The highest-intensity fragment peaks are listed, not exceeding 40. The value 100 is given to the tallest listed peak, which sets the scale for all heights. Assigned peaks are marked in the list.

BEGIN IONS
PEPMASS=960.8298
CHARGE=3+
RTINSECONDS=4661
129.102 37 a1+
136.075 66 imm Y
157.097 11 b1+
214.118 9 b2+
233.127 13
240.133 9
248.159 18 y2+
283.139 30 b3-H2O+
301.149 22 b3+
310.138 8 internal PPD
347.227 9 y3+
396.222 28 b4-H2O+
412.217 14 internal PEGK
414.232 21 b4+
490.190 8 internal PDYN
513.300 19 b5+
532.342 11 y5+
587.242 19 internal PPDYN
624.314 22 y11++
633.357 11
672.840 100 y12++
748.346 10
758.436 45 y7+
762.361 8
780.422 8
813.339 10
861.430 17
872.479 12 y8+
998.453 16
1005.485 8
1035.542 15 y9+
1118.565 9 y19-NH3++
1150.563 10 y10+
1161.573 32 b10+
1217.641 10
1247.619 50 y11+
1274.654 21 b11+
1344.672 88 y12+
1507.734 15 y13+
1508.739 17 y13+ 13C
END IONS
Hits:
  (carb)-LGSLVDEFKELVYPPDYNPEGKVTK	near certain
Modified residues: carbamylation on the N-terminus
Calculated mass: 2879.4593 Da
Mass error: +2.9 ppm
Share of listed intensity explained: 86%
From protein: X-ray repair cross-complementing protein 6 (XRCC6, P12956)
Precursor neutral mass: 2879.468 Da
Order taken from the database: D6-E10, P19-E20, G21-K22, T24-K25

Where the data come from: The sample under study is from Homo sapiens. Recorded for this sample: clinical group: histologically normal; time: fetal; material: testis; extract: basic reversed-phase peptide fractionation; method: basic reversed-phase fractionation, LTQ Orbitrap Elite; fraction: 17. For digestion, trypsin was used. Ion dissociation was performed by HCD.